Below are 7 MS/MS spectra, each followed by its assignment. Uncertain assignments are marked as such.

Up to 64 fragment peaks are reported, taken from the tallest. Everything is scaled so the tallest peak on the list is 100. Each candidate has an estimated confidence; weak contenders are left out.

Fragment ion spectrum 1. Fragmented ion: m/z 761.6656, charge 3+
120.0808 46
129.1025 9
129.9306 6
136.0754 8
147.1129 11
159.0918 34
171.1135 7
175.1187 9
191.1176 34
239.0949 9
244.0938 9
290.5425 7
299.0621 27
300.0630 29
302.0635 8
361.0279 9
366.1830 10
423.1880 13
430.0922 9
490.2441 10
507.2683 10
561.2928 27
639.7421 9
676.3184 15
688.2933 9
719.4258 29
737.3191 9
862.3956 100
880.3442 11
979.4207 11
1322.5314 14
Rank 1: AFFMMHDVDGNGVWDADEVK
Confidence in the match: 90%
Residues whose order the peaks leave open: A1-F3, M4-D7, D9-G12, D17-V19
Labelled peaks:
- 862.3956: y7
- 120.0808: imm F
- 191.1176: a2
- 159.0918: imm W
- 561.2928: y5
- 676.3184: y6
- 1322.5314: b12
- 423.1880: y7-NH3++
- 979.4207: b8
- 880.3442: b7
- 147.1129: y1
- 366.1830: b3
- 490.2441: y4
- 129.1025: y1-H2O

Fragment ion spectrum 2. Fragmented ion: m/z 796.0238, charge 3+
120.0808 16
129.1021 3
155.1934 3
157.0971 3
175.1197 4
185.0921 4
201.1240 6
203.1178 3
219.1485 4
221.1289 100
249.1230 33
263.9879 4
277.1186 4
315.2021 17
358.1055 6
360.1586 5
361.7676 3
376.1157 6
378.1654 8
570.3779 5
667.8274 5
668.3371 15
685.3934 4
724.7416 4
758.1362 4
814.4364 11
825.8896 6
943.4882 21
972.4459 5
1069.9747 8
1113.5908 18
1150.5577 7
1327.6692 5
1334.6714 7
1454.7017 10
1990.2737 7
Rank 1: TFEMDIM[+15.9949]EEMGIEEDRVPAK
Confidence in the match: 40%
Other candidates: TFEMDIMEEM[+15.9949]GIEEDRVPAK 25%; TFEM[+15.9949]DIMEEMGIEEDRVPAK 25%
Labelled peaks (top candidate):
- 221.1289: a2
- 249.1230: b2
- 943.4882: y8
- 1113.5908: y10
- 315.2021: y3
- 120.0808: imm F
- 814.4364: y7
- 378.1654: b3
- 376.1157: internal EMD
- 358.1055: internal EMD-H2O
- 201.1240: y2-NH3
- 360.1586: b3-H2O
- 570.3779: y5
- 685.3934: y6
- 277.1186: internal FE
- 129.1021: y1-H2O

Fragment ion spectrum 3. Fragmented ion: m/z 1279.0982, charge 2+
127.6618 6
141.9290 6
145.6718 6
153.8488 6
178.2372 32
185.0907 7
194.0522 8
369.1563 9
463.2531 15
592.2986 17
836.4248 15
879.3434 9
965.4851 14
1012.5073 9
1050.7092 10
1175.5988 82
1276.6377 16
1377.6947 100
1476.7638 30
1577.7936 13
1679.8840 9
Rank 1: MATTETEDTTVTTPIEMLETTNK
Confidence in the match: 90%
Residues whose order the peaks leave open: M1-E5, T6-D8, P14-E16, M17-L18, T20-K23
Labelled peaks:
- 1377.6947: y12
- 1175.5988: y10
- 1476.7638: y13
- 592.2986: y5
- 1276.6377: y11
- 836.4248: y7
- 463.2531: y4
- 1577.7936: y14
- 1012.5073: y18++
- 879.3434: b8

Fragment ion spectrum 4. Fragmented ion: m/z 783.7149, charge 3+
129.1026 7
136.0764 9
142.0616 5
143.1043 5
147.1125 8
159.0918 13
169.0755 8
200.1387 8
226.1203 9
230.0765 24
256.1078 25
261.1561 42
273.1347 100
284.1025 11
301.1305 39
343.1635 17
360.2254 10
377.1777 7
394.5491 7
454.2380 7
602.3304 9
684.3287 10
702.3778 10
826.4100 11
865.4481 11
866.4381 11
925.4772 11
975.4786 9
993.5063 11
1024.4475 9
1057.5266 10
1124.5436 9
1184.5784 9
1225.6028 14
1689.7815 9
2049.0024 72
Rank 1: NWVESRPDGIAMQYDNIVNK
Confidence in the match: 90%
Residues whose order the peaks leave open: N1-W2, E4-A11, D15-I17
Labelled peaks:
- 273.1347: a2
- 2049.0024: y18
- 261.1561: y2
- 301.1305: b2
- 230.0765: internal DN
- 343.1635: internal DNI
- 1225.6028: b11
- 159.0918: imm W
- 284.1025: b2-NH3
- 865.4481: y7
- 993.5063: y8
- 702.3778: y6
- 360.2254: y3
- 1024.4475: b9-NH3
- 1124.5436: y9
- 136.0764: imm Y
- 975.4786: y17++
- 147.1125: y1
- 129.1026: y1-H2O

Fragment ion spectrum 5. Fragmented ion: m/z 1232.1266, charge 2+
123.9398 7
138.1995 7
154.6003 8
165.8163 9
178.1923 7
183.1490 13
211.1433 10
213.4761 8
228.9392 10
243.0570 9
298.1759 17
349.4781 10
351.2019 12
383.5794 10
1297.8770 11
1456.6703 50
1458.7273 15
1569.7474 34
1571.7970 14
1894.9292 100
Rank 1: TVPISAPEVLSTYDEIMNTNLR
Confidence in the match: 60%
Other candidates: other 40%
Labelled peaks:
- 1894.9292: y16
- 1456.6703: y12
- 1569.7474: y13
- 298.1759: b3
- 183.1490: internal PI-CO
- 211.1433: internal PI

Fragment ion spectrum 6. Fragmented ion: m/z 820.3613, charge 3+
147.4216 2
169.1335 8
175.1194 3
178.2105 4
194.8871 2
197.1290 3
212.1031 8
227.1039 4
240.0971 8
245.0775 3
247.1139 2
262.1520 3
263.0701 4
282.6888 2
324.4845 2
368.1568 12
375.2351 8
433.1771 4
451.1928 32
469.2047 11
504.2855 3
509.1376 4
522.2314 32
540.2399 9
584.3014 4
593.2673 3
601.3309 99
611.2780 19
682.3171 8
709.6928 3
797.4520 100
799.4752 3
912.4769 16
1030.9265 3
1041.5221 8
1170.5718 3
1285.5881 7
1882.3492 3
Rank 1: [-17.0265]-QQQTAAAVMDM[+15.9949]DEEDPVPEISR
Confidence in the match: 90%
Other candidates: [-17.0265]-QQQTAAAVM[+15.9949]DMDEEDPVPEISR 10%
Residues whose order the peaks leave open: Q1-Q2, V8-M11, P16-V17, P18-E19
Labelled peaks (top candidate):
- 797.4520: y7
- 601.3309: y5
- 451.1928: b4-H2O
- 522.2314: b5-H2O
- 611.2780: b6
- 912.4769: y8
- 368.1568: b3
- 469.2047: b4
- 540.2399: b5
- 1041.5221: y9
- 375.2351: y3
- 240.0971: b2
- 169.1335: internal PV-CO
- 682.3171: b7
- 212.1031: a2
- 1285.5881: y11
- 263.0701: internal DM[+15.9949]
- 227.1039: internal PE
- 509.1376: internal MDM[+15.9949]D
- 584.3014: y5-NH3
- 593.2673: b6-H2O
- 1170.5718: y10
- 175.1194: y1
- 262.1520: y2
- 245.0775: internal DE
- 197.1290: internal PV

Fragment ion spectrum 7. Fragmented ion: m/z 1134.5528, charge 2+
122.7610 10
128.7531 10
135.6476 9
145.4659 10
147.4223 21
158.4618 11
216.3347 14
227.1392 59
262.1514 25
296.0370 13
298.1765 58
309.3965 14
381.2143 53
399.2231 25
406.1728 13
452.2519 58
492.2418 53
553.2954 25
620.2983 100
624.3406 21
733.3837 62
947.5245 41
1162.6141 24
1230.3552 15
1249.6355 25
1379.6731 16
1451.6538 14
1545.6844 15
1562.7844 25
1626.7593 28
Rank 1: [+42.0106]-ALATATATM[+15.9949]ESSQTLIQTESR
Confidence in the match: 99%
Residues whose order the peaks leave open: A1-L2, A5-A7, T8-E10, S12-Q13, T14-L15, T18-E19, S20-R21
Labelled peaks:
- 620.2983: y5
- 733.3837: y6
- 227.1392: b2
- 298.1765: b3
- 452.2519: b5-H2O
- 381.2143: b4-H2O
- 492.2418: y4
- 947.5245: y8
- 1626.7593: y14
- 553.2954: b6-H2O
- 399.2231: b4
- 262.1514: y2
- 1249.6355: y11
- 1162.6141: y10
- 624.3406: b7-H2O

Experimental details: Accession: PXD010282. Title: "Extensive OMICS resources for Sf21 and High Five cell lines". The study covers Spodoptera frugiperda and Trichoplusia ni. Protein cleavage by trypsin. The software merged each recognised isotope cluster into one peak at charge 1.